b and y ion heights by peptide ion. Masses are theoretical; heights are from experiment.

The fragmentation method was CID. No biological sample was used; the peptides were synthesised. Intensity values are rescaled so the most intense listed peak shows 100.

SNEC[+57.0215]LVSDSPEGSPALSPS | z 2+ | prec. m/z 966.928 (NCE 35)
290.135	1	y3
331.125	5	b3
403.219	8	y4
474.256	2	y5
491.155	10	b4
571.309	14	y6
604.240	28	b5
658.341	8	y7
703.308	92	b6
715.362	20	y8
790.340	34	b7
905.367	63	b8
941.457	50	y10
992.399	45	b9
1028.490	42	y11
1143.516	21	y12
1218.494	19	b11
1230.548	100	y13
1275.516	13	b12
1329.617	33	y14
1362.548	31	b13
1442.701	6	y15
1530.638	11	b15
1602.732	3	y16
1643.722	2	b16
1731.774	3	y17

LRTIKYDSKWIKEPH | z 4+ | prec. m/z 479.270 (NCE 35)
156.077	15	y1
170.761	1	y4(3+)
186.124	1	b3(2+)
191.590	1	y3(2+)
208.455	1	y5(3+)
253.130	58	y2
255.637	4	y4(2+)
259.166	1	b6(3+)
270.192	4	b2
270.482	4	y6(3+)
297.508	2	b7(3+)
306.713	3	b5(2+)
312.179	6	y5(2+)
313.180	2	y7(3+)
326.519	2	b8(3+)
342.191	4	y8(3+)
369.217	7	b9(3+)
371.240	10	b3
380.533	3	y9(3+)
382.172	16	y3
388.245	29	b6(2+)
405.219	22	y6(2+)
431.243	18	b10(3+)
434.887	63	y10(3+)
445.758	51	b7(2+)
468.938	15	b11(3+)
484.324	25	b4
489.274	4	b8(2+)
510.267	21	y4
511.636	28	b12(3+)
512.782	50	y8(2+)
515.280	3	y12(3+)
548.963	95	y13(3+)
553.322	51	b9(2+)
554.651	100	b13(3+)
570.296	24	y9(2+)
587.002	35	b14(3+)
612.419	41	b5
623.351	17	y5
646.362	14	b10(2+)
651.828	70	y10(2+)
702.904	16	b11(2+)
715.875	7	y11(2+)
766.951	6	b12(2+)
772.417	7	y12(2+)
775.482	5	b6
809.430	12	y6
822.941	3	y13(2+)
831.472	8	b13(2+)
890.509	5	b7
937.525	1	y7
977.541	1	b8
1024.557	1	y8
1105.636	1	b9
1139.584	1	y9

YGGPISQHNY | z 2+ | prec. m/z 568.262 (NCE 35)
182.081	2	y1
221.092	10	b2
278.114	11	b3
296.124	5	y2
375.166	1	b4
381.182	1	y6(2+)
420.704	1	b8(2+)
429.709	23	y7(2+)
433.183	20	y3
458.220	50	y8(2+)
477.725	40	b9(2+)
486.730	9	y9(2+)
488.250	43	b5
561.242	8	y4
575.282	1	b6
648.274	100	y5
703.341	3	b7
761.358	7	y6
840.400	11	b8
858.410	23	y7
915.432	19	y8
954.443	4	b9
972.453	15	y9

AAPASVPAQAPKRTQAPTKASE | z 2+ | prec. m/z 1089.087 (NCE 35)
311.171	1	b4
398.203	4	b5
434.225	3	y4
497.272	3	b6
535.272	1	y5
545.306	1	b12(2+)
594.325	1	b7
608.836	1	y11(2+)
623.357	1	b13(2+)
632.325	16	y6
657.362	1	y12(2+)
665.362	1	b8
692.881	2	y13(2+)
703.362	6	y7
737.910	1	b15(2+)
756.910	1	y14(2+)
773.428	2	b16(2+)
792.429	1	y15(2+)
793.420	1	b9
821.955	1	b17(2+)
831.421	1	y8
840.955	51	y16(2+)
864.457	2	b10
872.479	1	b18(2+)
890.489	11	y17(2+)
932.468	4	y9
934.005	7	y18(2+)
936.526	21	b19(2+)
961.510	1	b11
969.524	1	y19(2+)
972.045	15	b20(2+)
1015.561	10	b21(2+)
1018.050	100	y20(2+)
1053.569	4	y21(2+)
1088.569	1	y10
1089.605	1	b12
1216.664	1	y11
1245.706	4	b13
1313.717	36	y12
1346.754	2	b14
1384.754	17	y13
1474.812	11	b15
1512.813	3	y14
1545.850	29	b16
1583.850	4	y15
1642.902	1	b17
1680.903	82	y16
1743.950	1	b18
1779.971	2	y17
1867.003	2	y18
1872.045	1	b19
1938.040	1	y19

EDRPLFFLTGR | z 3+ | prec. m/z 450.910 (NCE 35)
167.098	1	y3(2+)
175.119	2	y1
201.093	1	b3(2+)
223.640	16	y4(2+)
232.140	32	y2
245.077	1	b2
297.174	71	y5(2+)
333.188	100	y3
370.708	47	y6(2+)
379.695	17	b6(2+)
401.178	2	b3
446.272	60	y4
453.229	1	b7(2+)
475.777	1	y8(2+)
498.231	1	b4
509.771	47	b8(2+)
553.827	3	y9(2+)
560.295	24	b9(2+)
593.341	73	y5
611.315	19	b5
611.341	19	y10(2+)
740.409	67	y6
758.383	16	b6
905.452	5	b7
950.546	1	y8
1018.536	1	b8

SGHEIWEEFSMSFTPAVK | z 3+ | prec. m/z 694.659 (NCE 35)
206.085	1	b4(2+)
246.181	2	y2
258.163	1	y5(2+)
282.120	1	b3
317.218	2	y3
355.666	1	b6(2+)
375.213	2	y7(2+)
411.162	3	b4
414.271	51	y4
420.188	1	b7(2+)
440.733	4	y8(2+)
484.250	3	y9(2+)
484.709	3	b8(2+)
515.319	58	y5
524.246	5	b5
558.243	20	b9(2+)
601.759	31	b10(2+)
622.305	6	y11(2+)
662.387	57	y6
667.280	47	b11(2+)
710.326	7	b6
710.796	37	b12(2+)
749.419	57	y7
779.866	4	y13(2+)
784.330	55	b13(2+)
834.854	100	b14(2+)
836.408	14	y14(2+)
839.368	9	b7
880.460	33	y8
883.380	2	b15(2+)
918.898	7	b16(2+)
967.492	22	y9
968.411	63	b8
968.433	63	b17(2+)
969.459	6	y16(2+)
997.969	2	y17(2+)
1114.560	3	y10
1115.479	8	b9
1202.511	6	b10
1243.603	1	y11
1333.552	1	b11
1668.700	1	b14

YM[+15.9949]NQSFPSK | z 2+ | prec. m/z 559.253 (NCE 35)
234.145	7	y2
283.153	1	y5(2+)
311.106	19	b2
331.198	82	y3
347.182	1	y6(2+)
404.203	2	y7(2+)
425.149	5	b3
477.721	7	y8(2+)
478.266	23	y4
553.208	4	b4
565.298	10	y5
640.240	7	b5
693.357	9	y6
787.308	32	b6
807.400	100	y7
884.361	2	b7
954.435	7	y8
971.393	4	b8

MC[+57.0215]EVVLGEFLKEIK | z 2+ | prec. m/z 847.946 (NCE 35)
260.197	7	y2
292.078	11	b2
389.239	24	y3
421.121	19	b3
453.768	1	y7(2+)
482.279	1	y8(2+)
517.334	10	y4
520.189	21	b4
588.355	6	y10(2+)
619.258	16	b5
630.419	9	y5
637.890	8	y11(2+)
653.830	5	b11(2+)
702.411	14	y12(2+)
718.352	21	b12(2+)
732.342	16	b6
774.894	9	b13(2+)
777.487	21	y6
782.426	19	y13(2+)
789.363	9	b7
906.529	17	y7
918.406	7	b8
963.551	100	y8
1065.474	7	b9
1076.635	79	y9
1175.703	56	y10
1178.558	11	b10
1274.772	21	y11
1306.653	4	b11
1403.814	14	y12
1435.696	26	b12
1548.780	19	b13
1563.845	1	y13

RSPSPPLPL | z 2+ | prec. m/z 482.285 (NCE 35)
214.616	1	b4(2+)
229.155	71	y2
244.140	1	b2
263.143	1	b5(2+)
311.669	1	b6(2+)
341.193	1	b3
342.239	1	y3
368.211	2	b7(2+)
416.737	13	b8(2+)
428.225	8	b4
439.292	1	y4
525.278	1	b5
536.344	8	y5
622.331	1	b6
623.376	1	y6
720.429	1	y7
735.415	100	b7
807.461	1	y8
832.468	1	b8

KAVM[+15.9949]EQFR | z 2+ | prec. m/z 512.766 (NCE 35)
175.119	7	y1
200.139	7	b2
288.147	2	b5(2+)
290.148	1	y4(2+)
299.208	8	b3
322.187	9	y2
352.176	1	b6(2+)
363.666	7	y5(2+)
413.200	10	y6(2+)
446.243	5	b4
448.718	5	y7(2+)
450.246	26	y3
575.286	10	b5
579.289	25	y4
703.344	5	b6
726.324	39	y5
825.392	59	y6
850.413	11	b7
896.429	100	y7